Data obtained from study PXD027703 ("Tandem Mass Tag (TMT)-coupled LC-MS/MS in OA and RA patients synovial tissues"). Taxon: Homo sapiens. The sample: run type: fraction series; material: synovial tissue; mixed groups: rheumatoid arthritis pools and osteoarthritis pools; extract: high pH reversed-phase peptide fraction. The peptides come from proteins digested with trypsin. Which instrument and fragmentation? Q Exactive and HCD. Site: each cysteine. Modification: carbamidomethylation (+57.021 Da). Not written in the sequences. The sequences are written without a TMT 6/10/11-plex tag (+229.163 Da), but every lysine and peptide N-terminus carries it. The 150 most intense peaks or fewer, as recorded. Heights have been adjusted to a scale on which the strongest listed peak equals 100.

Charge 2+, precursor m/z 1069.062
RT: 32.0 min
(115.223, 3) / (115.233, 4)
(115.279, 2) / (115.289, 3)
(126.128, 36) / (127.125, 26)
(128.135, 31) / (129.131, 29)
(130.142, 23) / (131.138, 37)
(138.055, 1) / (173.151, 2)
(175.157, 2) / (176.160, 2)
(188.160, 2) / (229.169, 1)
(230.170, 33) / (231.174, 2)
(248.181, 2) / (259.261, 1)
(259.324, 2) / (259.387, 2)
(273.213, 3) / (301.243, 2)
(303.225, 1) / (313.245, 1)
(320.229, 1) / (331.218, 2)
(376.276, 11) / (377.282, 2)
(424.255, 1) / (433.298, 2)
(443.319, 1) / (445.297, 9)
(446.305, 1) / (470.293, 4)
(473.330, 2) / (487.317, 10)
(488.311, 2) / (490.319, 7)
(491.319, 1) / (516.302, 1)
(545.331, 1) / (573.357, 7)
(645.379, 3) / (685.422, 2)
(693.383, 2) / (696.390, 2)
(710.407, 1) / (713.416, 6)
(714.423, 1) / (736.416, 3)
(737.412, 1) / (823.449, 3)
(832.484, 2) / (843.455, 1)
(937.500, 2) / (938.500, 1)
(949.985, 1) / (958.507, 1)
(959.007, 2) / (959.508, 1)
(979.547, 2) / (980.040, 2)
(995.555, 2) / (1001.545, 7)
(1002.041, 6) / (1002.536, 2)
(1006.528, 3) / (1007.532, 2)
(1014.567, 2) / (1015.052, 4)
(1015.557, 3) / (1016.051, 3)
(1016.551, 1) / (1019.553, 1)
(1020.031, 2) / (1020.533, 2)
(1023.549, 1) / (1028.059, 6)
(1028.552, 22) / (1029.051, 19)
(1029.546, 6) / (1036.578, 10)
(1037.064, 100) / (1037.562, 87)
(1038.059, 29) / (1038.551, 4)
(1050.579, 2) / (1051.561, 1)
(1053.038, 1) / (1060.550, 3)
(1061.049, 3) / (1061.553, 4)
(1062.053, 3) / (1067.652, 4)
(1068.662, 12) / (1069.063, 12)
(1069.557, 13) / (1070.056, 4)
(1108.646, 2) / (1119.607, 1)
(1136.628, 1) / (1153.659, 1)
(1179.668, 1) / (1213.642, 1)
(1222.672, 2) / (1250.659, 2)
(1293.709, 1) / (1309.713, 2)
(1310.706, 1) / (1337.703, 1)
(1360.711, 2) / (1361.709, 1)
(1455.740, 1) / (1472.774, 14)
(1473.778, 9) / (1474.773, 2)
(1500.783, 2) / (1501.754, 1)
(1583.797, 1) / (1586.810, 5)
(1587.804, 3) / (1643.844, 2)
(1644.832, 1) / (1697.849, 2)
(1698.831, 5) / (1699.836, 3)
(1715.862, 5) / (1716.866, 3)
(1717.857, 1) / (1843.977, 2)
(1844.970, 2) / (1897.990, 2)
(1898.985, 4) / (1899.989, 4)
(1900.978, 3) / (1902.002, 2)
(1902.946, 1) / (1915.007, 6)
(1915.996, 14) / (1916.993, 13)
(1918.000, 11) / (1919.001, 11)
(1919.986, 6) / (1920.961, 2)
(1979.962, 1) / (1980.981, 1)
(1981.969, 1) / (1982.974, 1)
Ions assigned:
mz,ion
376.276,y1
490.319,y2
331.218,b1
487.317,b2
713.416,b4
1023.549,b6
1136.628,b7
1250.659,b8
1337.703,b9
1500.783,b10
573.357,y3-CH4SO
736.416,y4-CH4SO
823.449,y5-CH4SO
937.500,y6-CH4SO
1050.579,y7-CH4SO
1213.642,y8-CH4SO
1360.711,y9-CH4SO
1586.810,y11-CH4SO
470.293,b2-NH3
696.390,b4-NH3
843.455,b5-NH3
1006.528,b6-NH3
1119.607,b7-NH3
1583.797,b11-CH4SO
1697.849,b12-CH4SO
303.225,a1
685.422,a4
995.555,a6
1222.672,a8
1309.713,a9
1472.774,a10
1037.064,parent-CH4SO^2
1060.550,parent-NH3^2
1069.063,parent^2
230.170,tag ion
126.128,reporter
127.125,reporter
128.135,reporter
129.131,reporter
130.142,reporter
131.138,reporter
231.174,tag ion isotope
377.282,y1 isotope
491.319,y2 isotope
714.423,b4 isotope
938.500,y6-CH4SO isotope
1007.532,b6-NH3 isotope
1037.562,parent-CH4SO^2 isotope
1038.059,parent-CH4SO^2 2nd isotope
1061.049,parent-NH3^2 isotope
1061.553,parent-NH3^2 2nd isotope
1062.053,parent-NH3^2 3rd isotope
1069.557,parent^2 isotope
1070.056,parent^2 2nd isotope
1310.706,a9 isotope
1361.709,y9-CH4SO isotope
1473.778,a10 isotope
1474.773,a10 2nd isotope
1587.804,y11-CH4SO isotope
Rank 1: TRPEFYLNSYM[Oxidation]NK
Confidence: fairly confident
Modifications: oxidation on M11
Elemental formula: C91[13C]8H151N21[15N]2O27S
Calculated monoisotopic mass: 2136.1080 Da
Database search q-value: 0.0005
Protein: Collagen alpha-3(VI) chain (COL6A3, P12111)
Taxon: Homo sapiens
Observed mass: 2136.109 Da
Order not shown by the fragments: P3-E4, F5-Y6